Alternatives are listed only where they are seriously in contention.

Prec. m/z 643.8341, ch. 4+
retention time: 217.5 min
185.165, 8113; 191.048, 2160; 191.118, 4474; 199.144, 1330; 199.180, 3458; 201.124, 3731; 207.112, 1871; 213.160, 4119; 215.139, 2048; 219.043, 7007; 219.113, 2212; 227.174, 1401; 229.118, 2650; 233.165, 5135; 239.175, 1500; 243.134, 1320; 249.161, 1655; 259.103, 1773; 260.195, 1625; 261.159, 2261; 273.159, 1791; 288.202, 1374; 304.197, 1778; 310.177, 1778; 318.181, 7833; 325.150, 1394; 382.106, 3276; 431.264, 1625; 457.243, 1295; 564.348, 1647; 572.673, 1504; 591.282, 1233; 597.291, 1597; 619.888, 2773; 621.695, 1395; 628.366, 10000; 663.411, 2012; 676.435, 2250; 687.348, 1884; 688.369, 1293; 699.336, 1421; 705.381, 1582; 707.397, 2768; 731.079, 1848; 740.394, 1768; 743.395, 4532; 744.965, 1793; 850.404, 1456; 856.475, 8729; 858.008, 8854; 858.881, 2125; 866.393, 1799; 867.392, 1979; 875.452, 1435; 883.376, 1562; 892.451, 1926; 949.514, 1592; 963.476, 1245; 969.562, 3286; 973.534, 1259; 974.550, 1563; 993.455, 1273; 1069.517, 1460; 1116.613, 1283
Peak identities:
mz,ion
288.202,y2
619.888,y11^2
676.435,y12^2
744.965,y13^2
858.008,y15^2
707.397,y19^3
731.079,y20^3
219.043,b2
382.106,b3
191.048,a2
259.103,GSN internal
ID: C(+58.01)GYAGSNFPEHIFPALVGRPIIR [0.90]
Mods: carboxymethylation on C1
Calculated monoisotopic mass: 2571.3056 Da
Bond coverage: 8 of 22
Observed mass: 2571.307 Da

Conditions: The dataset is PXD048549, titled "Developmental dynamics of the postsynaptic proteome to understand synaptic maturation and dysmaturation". Organisms in this study: Callithrix jacchus and Mus musculus. Sample conditions: health: normal; time: adult; extract: postsynaptic density fraction. Digestion was done with trypsin. Acquisition details: instrument Q Exactive HF-X, fragmentation HCD.